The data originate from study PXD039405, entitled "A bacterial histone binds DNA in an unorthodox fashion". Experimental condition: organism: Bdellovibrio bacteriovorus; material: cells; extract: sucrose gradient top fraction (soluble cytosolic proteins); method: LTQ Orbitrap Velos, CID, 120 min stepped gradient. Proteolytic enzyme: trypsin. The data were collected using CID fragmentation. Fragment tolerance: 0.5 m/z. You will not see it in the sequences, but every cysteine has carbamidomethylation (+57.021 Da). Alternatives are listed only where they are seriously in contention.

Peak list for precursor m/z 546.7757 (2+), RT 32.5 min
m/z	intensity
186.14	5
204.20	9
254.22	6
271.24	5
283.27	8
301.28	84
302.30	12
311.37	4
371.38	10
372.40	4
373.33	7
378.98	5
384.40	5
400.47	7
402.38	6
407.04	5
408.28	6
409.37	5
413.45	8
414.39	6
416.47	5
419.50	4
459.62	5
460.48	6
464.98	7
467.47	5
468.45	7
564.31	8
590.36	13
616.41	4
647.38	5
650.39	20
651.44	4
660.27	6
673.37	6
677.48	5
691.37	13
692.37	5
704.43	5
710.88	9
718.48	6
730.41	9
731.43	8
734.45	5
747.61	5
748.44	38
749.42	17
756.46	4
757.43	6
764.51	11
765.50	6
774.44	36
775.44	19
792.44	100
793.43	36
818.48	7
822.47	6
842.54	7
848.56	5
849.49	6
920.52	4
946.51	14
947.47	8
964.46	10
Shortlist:
* NRGDFTTPGK [high, 99%]
PTMs: none | Intensity explained: 62% | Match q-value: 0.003 | Source protein: Glutamine--tRNA ligase (glnS, A0A1Z3N9S1) | Protein positions: 137-146 | Species: Bdellovibrio bacteriovorus
Explained peaks: 186.14 -> y2-H2O+, 204.20 -> y2+, 254.22 -> b2-NH3+, 271.24 -> b2+, 283.27 -> y3-H2O+, 301.28 -> y3+, 402.38 -> y4+, 590.36 -> b5+, 650.39 -> y6+, 651.44 -> y6+ isotope, 673.37 -> b6-H2O+, 691.37 -> b6+, 692.37 -> b6+ isotope, 748.44 -> y7-NH3+, 749.42 -> y7-NH3+ isotope, 764.51 -> a7+, 774.44 -> b7-H2O+, 792.44 -> b7+, 793.43 -> b7+ isotope, 822.47 -> y8+, 946.51 -> b9+, 947.47 -> b9+ isotope